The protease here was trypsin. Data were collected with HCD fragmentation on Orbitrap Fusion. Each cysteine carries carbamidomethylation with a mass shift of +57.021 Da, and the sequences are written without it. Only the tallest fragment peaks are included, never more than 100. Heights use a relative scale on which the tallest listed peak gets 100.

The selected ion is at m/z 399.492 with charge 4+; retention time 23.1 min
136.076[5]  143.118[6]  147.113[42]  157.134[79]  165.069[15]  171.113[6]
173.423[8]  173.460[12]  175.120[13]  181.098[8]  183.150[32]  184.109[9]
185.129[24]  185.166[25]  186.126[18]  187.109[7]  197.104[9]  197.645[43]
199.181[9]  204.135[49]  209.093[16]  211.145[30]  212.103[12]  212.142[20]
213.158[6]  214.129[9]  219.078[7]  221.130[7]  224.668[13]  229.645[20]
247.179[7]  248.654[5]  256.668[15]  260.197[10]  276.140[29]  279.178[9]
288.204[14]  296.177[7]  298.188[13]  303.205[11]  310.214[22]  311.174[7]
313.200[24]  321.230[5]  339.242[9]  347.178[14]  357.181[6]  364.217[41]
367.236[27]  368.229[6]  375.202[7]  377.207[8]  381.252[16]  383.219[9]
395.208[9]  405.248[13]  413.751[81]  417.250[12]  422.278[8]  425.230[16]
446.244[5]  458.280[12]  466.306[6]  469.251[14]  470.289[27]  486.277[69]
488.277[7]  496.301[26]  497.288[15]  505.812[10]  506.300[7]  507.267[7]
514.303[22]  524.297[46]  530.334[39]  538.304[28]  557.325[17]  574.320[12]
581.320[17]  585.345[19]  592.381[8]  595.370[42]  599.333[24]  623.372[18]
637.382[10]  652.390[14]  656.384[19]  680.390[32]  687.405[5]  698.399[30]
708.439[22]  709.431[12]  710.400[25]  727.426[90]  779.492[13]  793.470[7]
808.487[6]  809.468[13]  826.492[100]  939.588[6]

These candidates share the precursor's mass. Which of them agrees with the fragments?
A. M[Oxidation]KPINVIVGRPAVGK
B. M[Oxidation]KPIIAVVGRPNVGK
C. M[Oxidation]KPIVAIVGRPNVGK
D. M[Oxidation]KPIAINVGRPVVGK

The answer is M[Oxidation]KPIVAIVGRPNVGK, option C. The counts of b and y ions that match are 5 for A, 11 for B, 16 for C and 5 for D.

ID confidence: almost certain, 99%
Fragment matches: 826.49 is y8, 727.43 is y7, 413.75 is y8++, 486.28 is b4, 204.14 is y2, 147.11 is y1, 364.22 is y7++, 276.14 is b2, 470.29 is y9++, 710.40 is y7-NH3, 313.20 is VGR internal, 514.30 is y5, 310.21 is PIV internal, 212.14 is b2-CH4SO, 585.35 is b5, 656.38 is b6, 186.13 is y2-H2O, 425.23 is GRPN internal, 381.25 is PIVA internal, 469.25 is b4-NH3, 809.47 is y8-NH3, 417.25 is y4, 458.28 is a4, 303.21 is y3, 505.81 is y10++, 339.24 is KPI internal, 422.28 is b4-CH4SO, 311.17 is PNV internal, 187.11 is y2-NH3, 939.59 is y9